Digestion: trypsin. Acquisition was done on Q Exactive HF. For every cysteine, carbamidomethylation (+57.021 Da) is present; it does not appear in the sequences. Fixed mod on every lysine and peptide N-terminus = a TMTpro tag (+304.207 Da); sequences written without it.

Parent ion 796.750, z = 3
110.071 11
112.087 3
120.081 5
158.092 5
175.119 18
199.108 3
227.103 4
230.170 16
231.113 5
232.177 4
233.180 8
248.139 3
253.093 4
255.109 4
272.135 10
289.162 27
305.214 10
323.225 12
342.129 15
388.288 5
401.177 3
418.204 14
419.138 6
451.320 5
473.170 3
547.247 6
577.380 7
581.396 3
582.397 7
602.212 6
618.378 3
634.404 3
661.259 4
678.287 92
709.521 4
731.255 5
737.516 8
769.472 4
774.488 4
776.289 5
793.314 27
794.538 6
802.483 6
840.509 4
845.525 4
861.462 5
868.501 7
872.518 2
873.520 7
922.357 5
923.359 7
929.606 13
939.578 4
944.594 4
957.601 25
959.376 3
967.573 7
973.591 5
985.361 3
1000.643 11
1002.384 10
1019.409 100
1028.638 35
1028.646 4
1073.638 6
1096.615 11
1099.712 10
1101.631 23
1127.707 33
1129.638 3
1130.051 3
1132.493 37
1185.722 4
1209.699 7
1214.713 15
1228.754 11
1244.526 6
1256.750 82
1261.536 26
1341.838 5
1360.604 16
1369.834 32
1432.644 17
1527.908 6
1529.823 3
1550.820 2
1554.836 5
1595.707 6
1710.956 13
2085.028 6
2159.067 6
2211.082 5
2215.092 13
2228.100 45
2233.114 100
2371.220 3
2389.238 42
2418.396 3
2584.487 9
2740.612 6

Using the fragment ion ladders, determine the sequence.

Precursor (3+) at m/z 796.750: neutral mass 2387.228 Da.

y series, read from the C-terminus, starting from water plus a proton (19.018):
y1 175.119: +156.101 = R
y2 289.162: +114.043 = N
y3 418.204: +129.042 = E
y4 547.247: +129.043 = E
y5 678.287: +131.040 = M
y6 793.314: +115.027 = D
y7 922.357: +129.043 = E
y8 1019.409: +97.052 = P
y9 1132.493: +113.084 = L/I
y10 1261.536: +129.043 = E
y11 1360.604: +99.068 = V
Last y ion to whole peptide (MH+): 1027.63 = residues left unassigned

From a start of one proton (1.007), the b ions read from the N-terminal end:
b1 737.516: +736.509 = K(+304.21) with the terminal +304.21
b2 794.538: +57.022 = G
b3 957.601: +163.063 = Y
b4 1028.638: +71.037 = A
b5 1127.707: +99.069 = V
b6 1256.750: +129.043 = E
b7 1369.834: +113.084 = L/I
b? 1710.956: +341.122 = residues left unassigned

Calculated mass 2387.229 Da; matched peptide KGYAVELPEDMEENR. The steps do not tell L from I, so the letters chosen there are not shown by the ladders.

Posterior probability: 99%
Annotated peaks:
m/z 112.09: immonium R-NH3
m/z 158.09: y1-NH3
m/z 175.12: y1
m/z 199.11: int(PE-CO)
m/z 227.10: int(PE)
m/z 272.14: y2-NH3
m/z 289.16: y2
m/z 305.21: intact tag
m/z 342.13: int(PED)
m/z 401.18: y3-NH3
m/z 418.20: y3
m/z 473.17: int(PEDM)
m/z 547.25: y4
m/z 602.21: int(PEDME)
m/z 661.26: y5-NH3
m/z 678.29: y5
m/z 709.52: a1
m/z 731.26: int(PEDMEE)
m/z 737.52: b1
m/z 776.29: y6-NH3
m/z 793.31: y6
m/z 794.54: b2
m/z 922.36: y7
m/z 929.61: a3
m/z 957.60: b3
m/z 1000.64: a4
m/z 1002.38: y8-NH3
m/z 1019.41: y8
m/z 1028.64: b4
m/z 1099.71: a5
m/z 1127.71: b5
m/z 1132.49: y9
m/z 1228.75: a6
m/z 1256.75: b6
m/z 1261.54: y10
m/z 1341.84: a7
m/z 1360.60: y11
m/z 1369.83: b7
m/z 1710.96: b10